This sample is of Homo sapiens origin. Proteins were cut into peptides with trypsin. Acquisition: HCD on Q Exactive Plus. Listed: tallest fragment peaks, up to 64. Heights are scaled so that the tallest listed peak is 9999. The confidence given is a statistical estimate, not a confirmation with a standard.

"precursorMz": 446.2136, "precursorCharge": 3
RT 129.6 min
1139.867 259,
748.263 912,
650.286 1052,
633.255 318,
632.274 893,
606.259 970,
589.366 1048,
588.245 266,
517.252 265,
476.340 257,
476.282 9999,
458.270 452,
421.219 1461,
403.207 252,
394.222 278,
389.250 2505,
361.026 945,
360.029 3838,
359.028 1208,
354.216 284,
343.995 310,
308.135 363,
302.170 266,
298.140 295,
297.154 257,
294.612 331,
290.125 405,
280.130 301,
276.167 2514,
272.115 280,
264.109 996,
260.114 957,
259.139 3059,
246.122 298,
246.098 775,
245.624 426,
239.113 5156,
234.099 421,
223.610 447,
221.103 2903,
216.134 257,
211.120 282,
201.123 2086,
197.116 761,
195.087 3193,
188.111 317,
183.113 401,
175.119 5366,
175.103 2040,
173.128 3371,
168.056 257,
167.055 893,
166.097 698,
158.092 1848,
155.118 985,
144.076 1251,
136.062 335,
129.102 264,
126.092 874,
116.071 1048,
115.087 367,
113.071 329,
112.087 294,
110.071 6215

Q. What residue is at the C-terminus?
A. R, that is, arginine.

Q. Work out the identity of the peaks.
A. y1+ at 175.119, y2+ at 276.167, y3+ at 389.250, y4+ at 476.282, y5+ at 589.366, b2+ at 239.113, b6+ at 748.263, y1-NH3+ at 158.092, y2-NH3+ at 259.139, y4-H2O+ at 458.270, b2-H2O+ at 221.103, b3-H3PO4+ at 308.135, b4-H3PO4+ at 421.219, b6-H3PO4+ at 650.286, a2+ at 211.120, int LS-CO at 173.128, int LS-H2O at 183.113, int LS at 201.123, int SLT at 302.170, imm. H at 110.071, imm. R-NH3 at 112.087

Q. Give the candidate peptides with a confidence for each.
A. HTS[Phospho]LNDLSLTR (prob. 95%)

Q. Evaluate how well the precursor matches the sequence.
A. Theoretical m/z = 446.2134, thus error = +0.4 ppm.

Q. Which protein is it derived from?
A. Janus kinase and microtubule-interacting protein 1 (JAKMIP1, Q96N16), residues 380 to 390.

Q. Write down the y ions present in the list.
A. y1, y2, y3, y4 and y5.

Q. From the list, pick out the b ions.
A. b2 and b6.